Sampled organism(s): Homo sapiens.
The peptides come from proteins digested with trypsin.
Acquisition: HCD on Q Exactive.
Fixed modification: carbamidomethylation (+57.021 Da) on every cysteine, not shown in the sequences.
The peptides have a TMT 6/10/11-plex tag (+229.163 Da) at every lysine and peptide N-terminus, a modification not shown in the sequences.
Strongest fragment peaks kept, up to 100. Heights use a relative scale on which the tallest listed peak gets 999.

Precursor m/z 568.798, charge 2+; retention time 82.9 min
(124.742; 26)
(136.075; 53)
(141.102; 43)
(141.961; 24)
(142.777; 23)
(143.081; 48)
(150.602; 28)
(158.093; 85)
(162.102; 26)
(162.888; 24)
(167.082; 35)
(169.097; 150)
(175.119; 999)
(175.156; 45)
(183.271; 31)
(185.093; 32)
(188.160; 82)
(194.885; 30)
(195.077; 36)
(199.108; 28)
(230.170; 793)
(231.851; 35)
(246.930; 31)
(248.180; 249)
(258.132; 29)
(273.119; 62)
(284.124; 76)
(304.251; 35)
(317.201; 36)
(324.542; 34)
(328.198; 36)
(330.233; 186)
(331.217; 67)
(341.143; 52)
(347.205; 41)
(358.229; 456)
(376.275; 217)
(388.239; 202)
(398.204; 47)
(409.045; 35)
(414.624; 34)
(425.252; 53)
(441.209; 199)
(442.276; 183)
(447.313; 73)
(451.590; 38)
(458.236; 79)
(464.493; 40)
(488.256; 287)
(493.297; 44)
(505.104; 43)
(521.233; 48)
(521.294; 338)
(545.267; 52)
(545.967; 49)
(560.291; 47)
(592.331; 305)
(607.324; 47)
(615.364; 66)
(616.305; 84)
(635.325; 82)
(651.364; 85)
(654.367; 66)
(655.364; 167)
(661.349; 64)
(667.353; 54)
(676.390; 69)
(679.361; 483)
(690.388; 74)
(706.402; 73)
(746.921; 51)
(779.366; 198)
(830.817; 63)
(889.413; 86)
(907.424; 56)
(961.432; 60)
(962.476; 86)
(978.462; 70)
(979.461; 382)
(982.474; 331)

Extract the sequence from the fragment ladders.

With m/z 568.798 and charge 2+, the precursor has a neutral mass of 1135.581 Da.

y ladder (C-terminus first), start = water + proton (19.018):
y1 175.119: +156.101 = R
y(n) 458.236: +283.117 = a gap that could be P + W
y(n) 545.267: +87.031 = S
y(n) 616.305: +71.038 = A
y(n) 779.366: +163.061 = Y
What is left from the last y ion to MH+: 357.22 = Q with the terminal +229.16

b ladder from the N-terminus, baseline proton = 1.007:
b1 358.229: +357.222 = Q with the terminal +229.16
b2 521.294: +163.065 = Y
b3 592.331: +71.037 = A
b4 679.361: +87.030 = S
b(n) 962.476: +283.115 = a gap that could be P + W
Remainder from the last b ion to MH+ minus water: 156.10 = R

These singly charged ions give only part of the sequence: QYAS{283.115}R.

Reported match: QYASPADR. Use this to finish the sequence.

- PAD: calculated 283.117, observed 283.115
Calculated mass 1135.582 Da; observed 1135.581 Da.

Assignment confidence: 0.98
Matched peaks: 136.075 = immonium Y | 141.102 = PA-CO internal | 158.093 = y1-NH3 | 167.082 = SP-H2O internal | 169.097 = PA internal | 175.119 = y1 | 185.093 = SP internal | 230.170 = whole tag | 273.119 = y2-NH3 | 284.124 = PAD internal | 330.233 = a1 | 358.229 = b1 | 441.209 = y4-NH3 | 458.236 = y4 | 493.297 = a2 | 521.294 = b2 | 545.267 = y5 | 592.331 = b3 | 616.305 = y6 | 651.364 = a4 | 661.349 = b4-H2O | 679.361 = b4 | 779.366 = y7 | 962.476 = b7